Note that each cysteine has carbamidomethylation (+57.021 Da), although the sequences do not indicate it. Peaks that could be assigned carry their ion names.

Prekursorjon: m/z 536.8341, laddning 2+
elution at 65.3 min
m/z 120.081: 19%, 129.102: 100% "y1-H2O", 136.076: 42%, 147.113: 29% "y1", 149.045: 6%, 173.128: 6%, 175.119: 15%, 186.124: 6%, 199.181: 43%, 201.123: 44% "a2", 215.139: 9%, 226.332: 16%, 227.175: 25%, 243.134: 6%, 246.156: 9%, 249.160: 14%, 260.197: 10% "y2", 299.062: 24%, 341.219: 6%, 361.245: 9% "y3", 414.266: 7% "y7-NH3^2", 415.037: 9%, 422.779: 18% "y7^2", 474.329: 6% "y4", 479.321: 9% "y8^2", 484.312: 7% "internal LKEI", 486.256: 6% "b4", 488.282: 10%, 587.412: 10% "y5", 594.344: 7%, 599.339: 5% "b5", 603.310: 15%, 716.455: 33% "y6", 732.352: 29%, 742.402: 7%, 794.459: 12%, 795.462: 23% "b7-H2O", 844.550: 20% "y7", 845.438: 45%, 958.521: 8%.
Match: DLKEILTLK (99%)
Modified residues: none
Elemental formula: C49H89N11O15
Calculated mass: 1071.6540 Da
Cleavages seen: 8 of 8
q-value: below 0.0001
From protein: Adaptor protein, phosphotyrosine interacting with PH domain and leucine zipper 1 (Appl1, A0ABK0M7T7)
Protein's organism: Rattus norvegicus
Looks chimeric with: LLIEDLEAR (2+, m/z 536.31): 175.119 is y1, 227.175 is b2, 246.156 is y2, 488.282 is y4, 603.310 is y5, 732.352 is y6, 845.438 is y7, 958.521 is y8

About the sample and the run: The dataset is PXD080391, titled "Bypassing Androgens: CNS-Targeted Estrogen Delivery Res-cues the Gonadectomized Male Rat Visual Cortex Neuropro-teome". Sample from Rattus norvegicus. Recorded for this sample: strain: Brown Norway; material: visual cortex. Protease for the digest: trypsin. The data come from Orbitrap Exploris 480.